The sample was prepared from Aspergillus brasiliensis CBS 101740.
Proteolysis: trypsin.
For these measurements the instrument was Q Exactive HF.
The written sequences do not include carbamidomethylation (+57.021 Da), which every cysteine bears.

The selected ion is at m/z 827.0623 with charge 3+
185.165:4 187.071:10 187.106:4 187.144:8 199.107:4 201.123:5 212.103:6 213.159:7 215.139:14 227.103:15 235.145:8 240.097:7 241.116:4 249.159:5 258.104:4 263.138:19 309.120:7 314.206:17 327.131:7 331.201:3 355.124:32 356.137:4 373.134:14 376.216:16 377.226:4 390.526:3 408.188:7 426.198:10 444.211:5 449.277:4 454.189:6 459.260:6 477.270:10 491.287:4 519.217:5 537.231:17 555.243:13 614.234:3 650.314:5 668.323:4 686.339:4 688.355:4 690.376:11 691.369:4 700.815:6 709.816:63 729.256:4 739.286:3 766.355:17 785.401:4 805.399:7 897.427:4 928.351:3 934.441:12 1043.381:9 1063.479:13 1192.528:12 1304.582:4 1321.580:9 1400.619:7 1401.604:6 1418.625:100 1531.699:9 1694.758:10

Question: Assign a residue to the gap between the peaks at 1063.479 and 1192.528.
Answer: For a gap of 129.049, the match is glutamate (E), with residue mass 129.043.

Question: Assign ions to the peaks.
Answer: 185.17 internal IV-28, 187.07 b2, 187.14 internal TI-28, 199.11 internal PE-28, 201.12 internal VT, 213.16 internal IV, 215.14 internal TI, 227.10 internal PE, 235.15 internal VY-28, 240.10 b3-18, 258.10 b3, 263.14 internal VY, 314.21 internal VTI, 355.12 b4-18, 373.13 b4, 454.19 b5-18, 477.27 internal TIVY, 491.29 y4, 555.24 b6-18, 668.32 b7-18, 686.34 b7, 690.38 y6, 700.82 y12-18^2, 709.82 y12^2, 729.26 internal PEEEED, 766.36 y13^2, 785.40 b8, 805.40 y7, 897.43 y15^2, 934.44 y8, 1063.48 y9, 1192.53 y10, 1321.58 y11, 1400.62 y12-18, 1401.60 y12-17, 1418.63 y12, 1531.70 y13, 1694.76 y14

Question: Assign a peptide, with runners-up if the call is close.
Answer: EGADVTIVYLPEEEEDAQDTKK
Reliability: 0.99

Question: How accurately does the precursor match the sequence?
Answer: The computed m/z is 827.0623; the error is therefore 0.0 ppm.

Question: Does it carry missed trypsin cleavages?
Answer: 1, C-terminal to K21.

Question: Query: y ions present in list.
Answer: y4, y6, y7, y8, y9, y10, y11, y12, y13, y14 and y15.

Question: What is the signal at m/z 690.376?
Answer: m/z: 690.376 | Ion: y6 | Description: the last 6 residues (AQDTKK), charge 1+